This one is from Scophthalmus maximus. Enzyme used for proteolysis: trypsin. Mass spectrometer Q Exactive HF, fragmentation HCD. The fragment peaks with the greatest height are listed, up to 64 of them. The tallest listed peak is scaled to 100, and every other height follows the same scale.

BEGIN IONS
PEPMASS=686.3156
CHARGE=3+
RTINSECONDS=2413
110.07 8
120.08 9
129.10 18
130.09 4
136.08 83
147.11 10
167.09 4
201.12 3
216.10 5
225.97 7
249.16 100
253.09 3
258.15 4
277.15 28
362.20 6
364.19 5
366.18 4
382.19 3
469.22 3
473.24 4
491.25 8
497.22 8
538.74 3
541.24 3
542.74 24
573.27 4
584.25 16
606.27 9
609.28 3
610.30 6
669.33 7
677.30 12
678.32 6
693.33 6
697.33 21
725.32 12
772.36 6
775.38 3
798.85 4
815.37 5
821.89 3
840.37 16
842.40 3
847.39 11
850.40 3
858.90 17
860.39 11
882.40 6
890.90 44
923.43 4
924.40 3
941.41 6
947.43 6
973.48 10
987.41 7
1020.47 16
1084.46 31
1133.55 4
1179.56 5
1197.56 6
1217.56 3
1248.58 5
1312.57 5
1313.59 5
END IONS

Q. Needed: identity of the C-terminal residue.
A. K, that is, lysine.

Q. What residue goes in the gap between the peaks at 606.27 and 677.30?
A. Peak-to-peak difference 71.03; matches alanine (A), residue mass 71.04.

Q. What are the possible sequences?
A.
  YISPFHDIPM(ox)YADESQK, 99%

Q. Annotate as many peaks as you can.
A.
y(1)	147.11
y(3)	362.20
y(4)	491.25
y(5)	606.27
y(6)	677.30
y(7)	840.37
y(8)	987.41
y(9)	1084.46
y(9)^2	542.74
y(10)	1197.56
y(11)	1312.57
y(12)^2	725.32
y(13)^2	798.85
y(14)^2	847.39
y(15)^2	890.90
y(16)^2	947.43
b(2)	277.15
b(3)	364.19
b(7)	860.39
b(8)	973.48
b(10)	1217.56
b(10)^2	609.28
y(1)-H2O	129.10
y(1)-NH3	130.09
y(2)-NH3	258.15
y(4)-H2O	473.24
y(9)-CH4SO	1020.47
y(10)-CH4SO	1133.55
y(10)-H2O	1179.56
y(11)-CH4SO	1248.58
y(15)-CH4SO^2	858.90
y(15)-NH3^2	882.40
a(2)	249.16
internal IS	201.12
internal SQ	216.10
internal HD	253.09
internal SPFH	469.22
internal PFHD	497.22
internal PFHDI	610.30
imm(H)	110.07
imm(F)	120.08
imm(Y)	136.08